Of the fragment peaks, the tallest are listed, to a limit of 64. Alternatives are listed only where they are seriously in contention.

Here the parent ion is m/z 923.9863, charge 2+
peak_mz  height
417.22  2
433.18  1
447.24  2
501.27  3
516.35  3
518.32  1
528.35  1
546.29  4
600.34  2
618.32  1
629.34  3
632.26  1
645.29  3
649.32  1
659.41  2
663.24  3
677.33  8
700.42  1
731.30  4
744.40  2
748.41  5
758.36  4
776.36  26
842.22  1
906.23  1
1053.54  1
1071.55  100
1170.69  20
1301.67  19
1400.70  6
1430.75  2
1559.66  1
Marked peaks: {"1071.55": "y9", "776.36": "b7", "1170.69": "y10", "1301.67": "y11", "677.33": "b6", "1400.70": "y12", "748.41": "a7", "758.36": "b7-H2O", "546.29": "b5", "516.35": "y4", "1430.75": "b13", "659.41": "b6-H2O", "744.40": "y6", "447.24": "b4", "417.22": "y3", "1053.54": "y9-H2O", "1559.66": "b14"}
ID: LFGEVMVPTEEVVEIR
Estimated probability: 0.99
Next best: -
Formula: C83H135N19O26S
Specificity: one end was not made by the enzyme

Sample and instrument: Proteolysis: trypsin. Low-resolution MS/MS; allow 0.5 m/z on fragment masses.